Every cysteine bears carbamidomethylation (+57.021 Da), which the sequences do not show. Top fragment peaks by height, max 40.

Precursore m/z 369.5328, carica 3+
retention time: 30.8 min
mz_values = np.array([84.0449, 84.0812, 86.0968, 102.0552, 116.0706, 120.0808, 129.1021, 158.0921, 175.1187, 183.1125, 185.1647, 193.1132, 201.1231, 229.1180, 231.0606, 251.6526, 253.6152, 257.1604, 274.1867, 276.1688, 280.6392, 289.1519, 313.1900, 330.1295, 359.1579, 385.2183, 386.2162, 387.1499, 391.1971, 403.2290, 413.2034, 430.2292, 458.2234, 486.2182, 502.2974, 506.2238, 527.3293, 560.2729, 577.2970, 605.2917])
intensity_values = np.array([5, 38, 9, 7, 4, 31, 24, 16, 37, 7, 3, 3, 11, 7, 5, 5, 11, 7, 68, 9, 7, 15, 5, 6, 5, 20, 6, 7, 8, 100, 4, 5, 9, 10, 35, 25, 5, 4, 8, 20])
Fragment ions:
175.12 → y1
274.19 → y2
403.23 → y3
502.30 → y4
251.65 → y4^2
276.17 → b2
391.20 → b3
506.22 → b4
253.62 → b4^2
605.29 → b5
158.09 → y1-NH3
257.16 → y2-NH3
385.22 → y3-H2O
193.11 → y3-H2O^2
458.22 → b8-NH3^2
577.30 → a5
201.12 → int. VE-CO
229.12 → int. VE
231.06 → int. DD
330.13 → int. DDV
359.16 → int. KDD
84.04 → imm(E-H2O)
84.08 → imm(K-NH3)
102.06 → imm(E)
120.08 → imm(F)
Best candidate: FKDDVVEVR (0.98)
Mods: none; Theoretical neutral mass: 1105.5768 Da; Error: -0.2 ppm; Explained intensity: 81%; Bond coverage: 7 of 8; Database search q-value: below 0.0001

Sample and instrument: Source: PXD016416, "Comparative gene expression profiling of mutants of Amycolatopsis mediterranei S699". The analysed material came from Amycolatopsis mediterranei S699. Sample conditions: material: cells. Protease used: trypsin. Data acquired on Q Exactive.